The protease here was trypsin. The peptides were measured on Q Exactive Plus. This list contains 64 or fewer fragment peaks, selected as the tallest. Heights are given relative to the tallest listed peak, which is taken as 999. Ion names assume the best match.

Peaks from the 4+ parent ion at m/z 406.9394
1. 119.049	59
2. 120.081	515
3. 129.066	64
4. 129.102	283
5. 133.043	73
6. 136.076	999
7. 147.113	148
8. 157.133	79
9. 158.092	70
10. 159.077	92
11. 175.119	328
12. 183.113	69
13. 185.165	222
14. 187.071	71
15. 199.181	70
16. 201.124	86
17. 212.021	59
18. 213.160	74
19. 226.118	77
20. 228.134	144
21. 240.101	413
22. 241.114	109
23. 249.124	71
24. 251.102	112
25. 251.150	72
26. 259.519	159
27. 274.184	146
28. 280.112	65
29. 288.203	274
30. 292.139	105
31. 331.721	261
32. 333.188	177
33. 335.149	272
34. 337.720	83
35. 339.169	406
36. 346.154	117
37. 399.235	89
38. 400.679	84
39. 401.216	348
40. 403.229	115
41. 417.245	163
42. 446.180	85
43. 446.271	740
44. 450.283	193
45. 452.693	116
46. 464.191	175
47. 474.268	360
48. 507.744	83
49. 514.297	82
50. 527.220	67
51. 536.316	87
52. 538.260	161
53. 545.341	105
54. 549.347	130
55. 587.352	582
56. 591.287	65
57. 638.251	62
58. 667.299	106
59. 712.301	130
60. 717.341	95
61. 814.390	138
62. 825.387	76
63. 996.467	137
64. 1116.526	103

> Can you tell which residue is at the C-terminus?
Arginine (R)

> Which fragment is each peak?
175.12: y1 | 335.15: y2 | 464.19: y3 | 712.30: y5 | 825.39: y6 | 1116.53: y9 | 346.15: b3 | 400.68: b7++ | 507.74: b9++ | 158.09: y1-NH3 | 446.18: y3-H2O | 996.47: b9-H2O | 292.14: int. PGH | 120.08: Imm-F | 133.04: Imm-C(cam) | 136.08: Imm-Y

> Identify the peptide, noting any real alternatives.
{"KC(cam)GYPGHLTFEC(cam)R": 0.99}

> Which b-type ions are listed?
b3, b7 and b9.

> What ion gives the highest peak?
Peak at m/z 136.076, assigned Imm-Y: the immonium ion of tyrosine.